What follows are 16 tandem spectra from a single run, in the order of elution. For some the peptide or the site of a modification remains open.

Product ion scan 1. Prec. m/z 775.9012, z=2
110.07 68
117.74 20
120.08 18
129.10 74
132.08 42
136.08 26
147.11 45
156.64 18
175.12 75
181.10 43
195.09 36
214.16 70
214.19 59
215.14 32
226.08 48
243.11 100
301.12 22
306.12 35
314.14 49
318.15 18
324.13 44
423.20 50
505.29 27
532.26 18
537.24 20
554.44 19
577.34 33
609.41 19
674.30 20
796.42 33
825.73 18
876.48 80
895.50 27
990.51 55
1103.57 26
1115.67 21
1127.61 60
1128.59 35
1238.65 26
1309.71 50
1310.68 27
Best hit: HGEVHNPTGILYGR as its M+1 isotope, 0.45
Neutral mass: 1549.788 Da (M+1 peak)
Assignments: 110.07 -> immonium H | 136.08 -> immonium Y | 175.12 -> y1 | 195.09 -> b2 | 306.12 -> b3-H2O | 324.13 -> b3 | 423.20 -> b4 | 674.30 -> b6 | 876.48 -> y8 | 1127.61 -> y10

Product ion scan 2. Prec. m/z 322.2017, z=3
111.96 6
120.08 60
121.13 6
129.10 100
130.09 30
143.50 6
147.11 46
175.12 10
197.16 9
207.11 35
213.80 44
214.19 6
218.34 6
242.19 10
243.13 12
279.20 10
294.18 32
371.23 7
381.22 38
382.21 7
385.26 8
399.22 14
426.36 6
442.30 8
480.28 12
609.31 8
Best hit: IKLEVSFK as its M+1 isotope, 0.99
Modifications: none
Bonds covered: 6 of 7
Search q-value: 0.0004
Species: Mycobacterium tuberculosis
Neutral mass: 963.583 Da (M+1 peak)
Assignments: 120.08 -> immonium F | 129.10 -> y1-H2O | 130.09 -> y1-NH3 | 147.11 -> y1 | 214.19 -> a2 | 242.19 -> b2 | 294.18 -> y2 | 371.23 -> internal KLE | 381.22 -> y3 | 480.28 -> y4 | 609.31 -> y5

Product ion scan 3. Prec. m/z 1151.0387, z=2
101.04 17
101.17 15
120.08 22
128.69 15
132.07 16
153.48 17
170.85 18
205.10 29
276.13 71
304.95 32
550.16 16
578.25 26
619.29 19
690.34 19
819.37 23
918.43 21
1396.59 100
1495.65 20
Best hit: GFAATGGGSVVPDEHVEALDEDK as its M+1 isotope, 0.90
Modifications: none
Bonds covered: 6 of 22
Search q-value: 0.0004
Species: Mycobacterium tuberculosis
Neutral mass: 2300.063 Da (M+1 peak)
Assignments: 120.08 -> immonium F | 205.10 -> b2 | 276.13 -> b3 | 619.29 -> b8 | 690.34 -> y6 | 819.37 -> y7 | 918.43 -> y8

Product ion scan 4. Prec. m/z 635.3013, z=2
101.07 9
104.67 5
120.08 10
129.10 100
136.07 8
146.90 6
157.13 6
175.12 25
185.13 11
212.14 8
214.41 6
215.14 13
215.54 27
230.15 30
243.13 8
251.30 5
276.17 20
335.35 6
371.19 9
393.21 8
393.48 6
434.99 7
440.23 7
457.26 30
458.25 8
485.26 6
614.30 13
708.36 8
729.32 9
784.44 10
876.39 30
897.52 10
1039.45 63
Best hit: TKYFDEYFR as its M+1 isotope, 0.99
Modifications: none
Bonds covered: 4 of 8
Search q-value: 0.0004
Species: Mycobacterium tuberculosis
Neutral mass: 1268.588 Da (M+1 peak)
Assignments: 120.08 -> immonium F | 136.07 -> immonium Y | 175.12 -> y1 | 212.14 -> b2-H2O | 230.15 -> b2 | 393.21 -> b3 | 729.32 -> y5 | 876.39 -> y6 | 1039.45 -> y7

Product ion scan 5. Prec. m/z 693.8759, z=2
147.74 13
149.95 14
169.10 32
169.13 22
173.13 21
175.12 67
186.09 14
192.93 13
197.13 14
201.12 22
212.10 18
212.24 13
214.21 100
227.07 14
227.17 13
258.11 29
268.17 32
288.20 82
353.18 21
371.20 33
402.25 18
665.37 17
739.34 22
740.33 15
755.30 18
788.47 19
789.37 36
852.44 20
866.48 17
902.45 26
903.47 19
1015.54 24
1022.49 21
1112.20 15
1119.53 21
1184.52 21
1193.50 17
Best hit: QELLINASDAVGR as its M+1 isotope, 0.55
Neutral mass: 1385.737 Da (M+1 peak)
Assignments: 175.12 -> y1 | 258.11 -> b2 | 353.18 -> b3-H2O | 371.20 -> b3 | 402.25 -> y4 | 789.37 -> y8 | 852.44 -> b8-NH3 | 1015.54 -> y10

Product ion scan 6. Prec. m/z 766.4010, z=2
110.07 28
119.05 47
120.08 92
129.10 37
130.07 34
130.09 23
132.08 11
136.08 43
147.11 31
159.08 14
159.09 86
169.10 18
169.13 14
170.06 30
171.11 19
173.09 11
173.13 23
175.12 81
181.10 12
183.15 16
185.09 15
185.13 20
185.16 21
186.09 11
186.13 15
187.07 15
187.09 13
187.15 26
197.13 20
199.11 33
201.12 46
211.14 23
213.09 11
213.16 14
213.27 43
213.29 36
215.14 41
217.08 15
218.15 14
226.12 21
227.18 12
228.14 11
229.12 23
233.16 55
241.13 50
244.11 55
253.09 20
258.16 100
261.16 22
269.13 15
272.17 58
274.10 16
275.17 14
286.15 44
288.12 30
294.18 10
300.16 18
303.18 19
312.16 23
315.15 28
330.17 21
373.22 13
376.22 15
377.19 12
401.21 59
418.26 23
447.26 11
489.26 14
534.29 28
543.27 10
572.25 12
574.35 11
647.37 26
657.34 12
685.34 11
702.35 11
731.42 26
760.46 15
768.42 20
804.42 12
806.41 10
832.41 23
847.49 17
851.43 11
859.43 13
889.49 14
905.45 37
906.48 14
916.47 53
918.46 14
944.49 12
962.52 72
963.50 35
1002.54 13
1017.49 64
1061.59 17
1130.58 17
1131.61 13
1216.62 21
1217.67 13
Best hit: ITDALTGQELWQR as its M+1 isotope, 0.99
Modifications: none
Bonds covered: 9 of 12
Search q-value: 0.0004
Species: Mycobacterium tuberculosis
Neutral mass: 1530.787 Da (M+1 peak)
Assignments: 159.09 -> immonium W | 175.12 -> y1 | 187.15 -> a2 | 197.13 -> b2-H2O | 215.14 -> b2 | 286.15 -> y2-NH3 | 303.18 -> y2 | 312.16 -> b3-H2O | 330.17 -> b3 | 489.26 -> y3 | 859.43 -> y6 | 916.47 -> y7 | 1017.49 -> y8 | 1130.58 -> y9

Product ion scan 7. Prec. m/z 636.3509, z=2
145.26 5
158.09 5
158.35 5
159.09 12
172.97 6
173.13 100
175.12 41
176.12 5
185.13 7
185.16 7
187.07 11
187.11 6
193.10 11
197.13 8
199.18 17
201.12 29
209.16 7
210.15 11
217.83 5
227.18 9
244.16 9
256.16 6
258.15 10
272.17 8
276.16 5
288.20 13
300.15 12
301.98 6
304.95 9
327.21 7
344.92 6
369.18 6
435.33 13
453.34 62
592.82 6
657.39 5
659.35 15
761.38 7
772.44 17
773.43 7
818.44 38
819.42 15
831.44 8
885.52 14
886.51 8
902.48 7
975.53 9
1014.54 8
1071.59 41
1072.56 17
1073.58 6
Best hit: TVGELIQNQ[Deamidated]IR, 0.45 / TVGELIQ[Deamidated]NQIR, 0.30 / TVGELIQN[Deamidated]QIR, 0.20
The fragments leave the site open.
Species: Mycobacterium tuberculosis
Neutral mass: 1270.687 Da
Assignments for the leading candidate: 158.09 -> y1-NH3 | 173.13 -> a2 | 175.12 -> y1 | 176.12 -> y1 13C | 187.07 -> internal GE | 199.18 -> internal LI-CO | 201.12 -> b2 | 227.18 -> internal LI | 258.15 -> b3 | 288.20 -> y2 | 369.18 -> b4-H2O | 659.35 -> y5 | 772.44 -> y6 | 885.52 -> y7 | 1071.59 -> y9

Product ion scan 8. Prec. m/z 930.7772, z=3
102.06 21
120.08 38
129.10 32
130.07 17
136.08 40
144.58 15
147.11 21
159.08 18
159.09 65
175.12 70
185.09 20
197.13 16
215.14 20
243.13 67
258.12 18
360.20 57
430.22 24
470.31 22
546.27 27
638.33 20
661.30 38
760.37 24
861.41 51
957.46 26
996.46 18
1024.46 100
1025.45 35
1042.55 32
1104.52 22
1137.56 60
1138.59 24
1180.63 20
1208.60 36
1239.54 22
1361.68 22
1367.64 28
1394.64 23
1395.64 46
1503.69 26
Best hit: SRPAPETAGEAGDGVWAIYTVDADGGAR as its M+1 isotope, 0.90
Modifications: none
Bonds covered: 13 of 27
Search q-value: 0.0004
Species: Mycobacterium tuberculosis
Neutral mass: 2789.310 Da (M+1 peak)
Assignments: 102.06 -> immonium E | 136.08 -> immonium Y | 159.09 -> immonium W | 175.12 -> y1 | 258.12 -> internal WA | 360.20 -> y4 | 546.27 -> y6 | 638.33 -> b6 | 661.30 -> y7 | 760.37 -> y8 | 861.41 -> y9 | 996.46 -> b10 | 1024.46 -> y10 | 1137.56 -> y11 | 1208.60 -> y12 | 1239.54 -> b13 | 1395.64 -> b15

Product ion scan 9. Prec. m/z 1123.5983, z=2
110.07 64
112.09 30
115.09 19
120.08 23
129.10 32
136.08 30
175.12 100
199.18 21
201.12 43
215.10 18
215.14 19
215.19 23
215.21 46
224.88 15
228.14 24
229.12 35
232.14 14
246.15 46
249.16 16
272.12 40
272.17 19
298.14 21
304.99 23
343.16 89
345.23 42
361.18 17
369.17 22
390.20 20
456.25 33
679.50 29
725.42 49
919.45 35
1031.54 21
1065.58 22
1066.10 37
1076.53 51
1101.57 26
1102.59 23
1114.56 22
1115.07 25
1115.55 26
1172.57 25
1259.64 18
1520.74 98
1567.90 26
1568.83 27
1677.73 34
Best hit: DLNLLRPIYAPTAAYGHFGR as its M+1 isotope, 0.90
Modifications: none
Bonds covered: 8 of 19
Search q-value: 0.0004
Species: Mycobacterium tuberculosis
Neutral mass: 2245.182 Da (M+1 peak)
Assignments: 110.07 -> immonium H | 112.09 -> immonium R-NH3 | 120.08 -> immonium F | 136.08 -> immonium Y | 175.12 -> y1 | 201.12 -> a2 | 229.12 -> b2 | 232.14 -> y2 | 343.16 -> b3 | 456.25 -> b4 | 725.42 -> b6 | 1065.58 -> y19++ | 1076.53 -> y10 | 1520.74 -> y14

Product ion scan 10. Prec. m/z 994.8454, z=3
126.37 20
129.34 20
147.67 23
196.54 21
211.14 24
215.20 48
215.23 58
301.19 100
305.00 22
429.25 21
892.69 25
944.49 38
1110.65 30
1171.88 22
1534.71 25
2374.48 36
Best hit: IPVDASANVHSVSAVGEQYIDLVSTGAPGK as its M+1 isotope, 0.60
Neutral mass: 2981.514 Da (M+1 peak)
Assignments: 211.14 -> b2 | 301.19 -> y3 | 429.25 -> y5 | 944.49 -> y10

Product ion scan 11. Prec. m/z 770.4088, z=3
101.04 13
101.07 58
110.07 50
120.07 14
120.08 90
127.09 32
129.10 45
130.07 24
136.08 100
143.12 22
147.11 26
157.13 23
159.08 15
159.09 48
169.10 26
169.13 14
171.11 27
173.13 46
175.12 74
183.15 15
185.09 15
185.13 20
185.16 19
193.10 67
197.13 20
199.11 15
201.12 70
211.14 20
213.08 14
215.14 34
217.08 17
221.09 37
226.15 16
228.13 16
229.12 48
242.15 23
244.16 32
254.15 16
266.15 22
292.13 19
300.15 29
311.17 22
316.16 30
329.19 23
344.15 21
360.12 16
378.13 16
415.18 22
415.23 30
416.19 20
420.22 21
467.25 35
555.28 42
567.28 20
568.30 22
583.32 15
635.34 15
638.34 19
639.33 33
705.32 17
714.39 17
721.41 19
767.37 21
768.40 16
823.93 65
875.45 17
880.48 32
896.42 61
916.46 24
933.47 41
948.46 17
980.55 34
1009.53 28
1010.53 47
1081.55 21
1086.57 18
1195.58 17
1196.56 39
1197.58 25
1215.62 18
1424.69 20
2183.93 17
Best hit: GYQSLLPFAVIADPDRVQYR as its M+1 isotope, 0.90
Modifications: none
Bonds covered: 7 of 19
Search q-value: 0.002
Neutral mass: 2308.205 Da (M+1 peak)
Assignments: 101.07 -> immonium Q | 120.08 -> immonium F | 136.08 -> immonium Y | 175.12 -> y1 | 193.10 -> a2 | 221.09 -> b2 | 415.23 -> internal PFAV | 467.25 -> y7++ | 721.41 -> y5 | 823.93 -> y14++ | 880.48 -> y15++ | 916.46 -> y7-NH3 | 980.55 -> y17++ | 1215.62 -> y10-NH3

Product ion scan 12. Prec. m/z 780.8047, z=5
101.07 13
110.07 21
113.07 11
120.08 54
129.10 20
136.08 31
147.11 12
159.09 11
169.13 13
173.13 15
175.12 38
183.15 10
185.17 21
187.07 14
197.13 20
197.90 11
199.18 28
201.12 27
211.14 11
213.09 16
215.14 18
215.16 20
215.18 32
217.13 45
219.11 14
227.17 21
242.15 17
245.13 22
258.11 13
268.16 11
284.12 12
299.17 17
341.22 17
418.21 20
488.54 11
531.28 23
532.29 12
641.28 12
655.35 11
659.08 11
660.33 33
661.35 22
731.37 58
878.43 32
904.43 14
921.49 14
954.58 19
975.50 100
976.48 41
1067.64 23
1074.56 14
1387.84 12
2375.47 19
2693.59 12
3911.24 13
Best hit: ADAALGRPVVSNQVHFSLAHPDALEDLVPFAELENR as its M+2 isotope, 0.90
Modifications: none
Bonds covered: 10 of 35
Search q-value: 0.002
Species: Mycobacterium tuberculosis
Neutral mass: 3898.987 Da (M+2 peak)
Assignments: 101.07 -> immonium Q | 110.07 -> immonium H | 120.08 -> immonium F | 175.12 -> y1 | 187.07 -> b2 | 242.15 -> internal ALG | 258.11 -> b3 | 418.21 -> y3 | 641.28 -> internal PDALED | 655.35 -> b7 | 660.33 -> y5 | 731.37 -> y6 | 878.43 -> y7 | 975.50 -> y8 | 1074.56 -> y9

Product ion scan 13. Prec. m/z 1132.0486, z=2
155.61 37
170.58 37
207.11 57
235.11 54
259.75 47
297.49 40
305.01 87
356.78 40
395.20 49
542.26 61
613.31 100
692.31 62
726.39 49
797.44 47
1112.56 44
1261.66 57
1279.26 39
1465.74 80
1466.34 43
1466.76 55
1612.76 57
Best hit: YAVNNSFGFGGHNVALAFGRY as its M+2 isotope, 0.90
Modifications: none
Bonds covered: 8 of 20
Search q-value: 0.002
Species: Mycobacterium tuberculosis
Neutral mass: 2262.083 Da (M+2 peak)
Assignments: 207.11 -> a2 | 235.11 -> b2 | 395.20 -> y3 | 542.26 -> y4 | 613.31 -> y5 | 726.39 -> y6 | 797.44 -> y7 | 1261.66 -> y12 | 1465.74 -> y14

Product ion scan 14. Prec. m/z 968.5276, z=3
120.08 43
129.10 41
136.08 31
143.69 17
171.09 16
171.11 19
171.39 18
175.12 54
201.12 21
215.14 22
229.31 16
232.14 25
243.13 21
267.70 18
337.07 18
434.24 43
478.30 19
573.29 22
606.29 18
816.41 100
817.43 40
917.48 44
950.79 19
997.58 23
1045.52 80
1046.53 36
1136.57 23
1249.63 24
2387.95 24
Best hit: GDSVTIIAVDTKPVTVFLGATPIGDATSR as its M+2 isotope, 0.90
Modifications: none
Bonds covered: 7 of 28
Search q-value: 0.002
Neutral mass: 2902.561 Da (M+2 peak)
Assignments: 120.08 -> immonium F | 171.11 -> internal AV | 175.12 -> y1 | 201.12 -> internal VT | 215.14 -> internal TI | 434.24 -> y4 | 573.29 -> b6 | 606.29 -> y6 | 816.41 -> y8 | 917.48 -> y9 | 1045.52 -> y11

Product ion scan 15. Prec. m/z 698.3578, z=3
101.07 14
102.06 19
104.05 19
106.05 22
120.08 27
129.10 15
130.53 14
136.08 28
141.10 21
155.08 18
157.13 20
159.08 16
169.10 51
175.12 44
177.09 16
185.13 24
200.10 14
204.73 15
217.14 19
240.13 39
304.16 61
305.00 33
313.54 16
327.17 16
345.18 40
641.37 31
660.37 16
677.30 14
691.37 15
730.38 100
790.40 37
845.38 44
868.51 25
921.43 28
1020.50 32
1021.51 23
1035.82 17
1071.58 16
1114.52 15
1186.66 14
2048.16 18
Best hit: MRPYEIMVILDPTLDER as its M+2 isotope, 0.90
Modifications: none
Bonds covered: 7 of 16
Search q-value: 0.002
Species: Mycobacterium tuberculosis
Neutral mass: 2092.052 Da (M+2 peak)
Assignments: 102.06 -> immonium E | 104.05 -> immonium M | 136.08 -> immonium Y | 175.12 -> y1 | 304.16 -> y2 | 677.30 -> b5 | 730.38 -> y6 | 790.40 -> b6 | 921.43 -> b7 | 1020.50 -> b8 | 1071.58 -> y9

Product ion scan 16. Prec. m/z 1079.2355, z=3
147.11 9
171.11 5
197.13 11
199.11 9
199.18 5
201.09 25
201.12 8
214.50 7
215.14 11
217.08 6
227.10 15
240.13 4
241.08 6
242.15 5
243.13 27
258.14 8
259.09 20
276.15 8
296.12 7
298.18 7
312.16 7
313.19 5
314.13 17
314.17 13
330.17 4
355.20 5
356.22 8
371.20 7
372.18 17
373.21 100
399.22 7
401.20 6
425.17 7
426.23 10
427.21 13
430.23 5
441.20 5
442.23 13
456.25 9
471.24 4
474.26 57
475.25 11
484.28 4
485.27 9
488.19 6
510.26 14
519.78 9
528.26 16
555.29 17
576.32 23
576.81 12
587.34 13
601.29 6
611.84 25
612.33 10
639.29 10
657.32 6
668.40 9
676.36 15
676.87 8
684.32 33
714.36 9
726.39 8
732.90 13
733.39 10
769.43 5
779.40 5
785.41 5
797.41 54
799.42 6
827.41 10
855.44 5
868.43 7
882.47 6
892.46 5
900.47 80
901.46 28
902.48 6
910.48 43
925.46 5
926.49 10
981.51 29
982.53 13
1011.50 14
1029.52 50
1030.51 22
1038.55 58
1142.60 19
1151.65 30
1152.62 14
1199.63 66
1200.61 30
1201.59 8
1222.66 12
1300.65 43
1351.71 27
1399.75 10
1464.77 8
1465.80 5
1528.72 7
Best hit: PVTQEEIIAGIAEIIEEVTGIEPSEITPEK as its M+1 isotope, 0.99
Modifications: none
Bonds covered: 22 of 29
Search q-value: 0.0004
Species: Mycobacterium tuberculosis
Neutral mass: 3234.685 Da (M+1 peak)
Assignments: 147.11 -> y1 | 171.11 -> internal GI | 197.13 -> b2 | 199.11 -> internal TP | 201.09 -> internal AE | 201.12 -> internal VT | 215.14 -> internal IT | 217.08 -> internal SE | 227.10 -> internal EP | 241.08 -> internal EE-H2O | 242.15 -> internal IAG | 243.13 -> internal EI | 258.14 -> y2-H2O | 259.09 -> internal EE | 276.15 -> y2 | 296.12 -> internal EPS-H2O | 298.18 -> b3 | 312.16 -> internal EVT-H2O | 314.13 -> internal EPS | 330.17 -> internal EVT | 355.20 -> y3-H2O | 356.22 -> internal EII | 371.20 -> internal GIAE | 372.18 -> internal EEI | 373.21 -> y3 | 401.20 -> internal TGIE | 426.23 -> b4 | 456.25 -> y4-H2O | 471.24 -> internal IEEV | 474.26 -> y4 | 528.26 -> internal PSEIT | 587.34 -> y5 | 684.32 -> b6 | 779.40 -> b7-H2O | 785.41 -> y7-H2O | 797.41 -> b7 | 882.47 -> y8-H2O | 892.46 -> b8-H2O | 900.47 -> y8 | 910.48 -> b8 | 981.51 -> b9 | 1011.50 -> y9-H2O | 1029.52 -> y9 | 1038.55 -> b10 | 1142.60 -> y10 | 1199.63 -> y11 | 1222.66 -> b12 | 1300.65 -> y12 | 1351.71 -> b13 | 1399.75 -> y13 | 1464.77 -> b14

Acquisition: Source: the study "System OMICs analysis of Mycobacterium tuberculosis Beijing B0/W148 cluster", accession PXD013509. The sample was taken from Mycobacterium tuberculosis. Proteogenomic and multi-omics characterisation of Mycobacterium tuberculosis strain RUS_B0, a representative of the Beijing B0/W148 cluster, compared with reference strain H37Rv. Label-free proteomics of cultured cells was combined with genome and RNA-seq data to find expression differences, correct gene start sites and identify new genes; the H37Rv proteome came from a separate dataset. Cells grown statically in Middlebrook 7H9 with OADC, bead-beating lysis, SDS/DTT, 1D SDS-PAGE, in-gel trypsin digestion (fractionated or total load), C18 cleanup; nano-LC C18 with Q Exactive HF, data-dependent top-25 HCD. Recorded for this sample: material: cells; medium: Middlebrook 7H9 with OADC; extract: whole-cell lysate, in-gel trypsin digest. Digested with trypsin.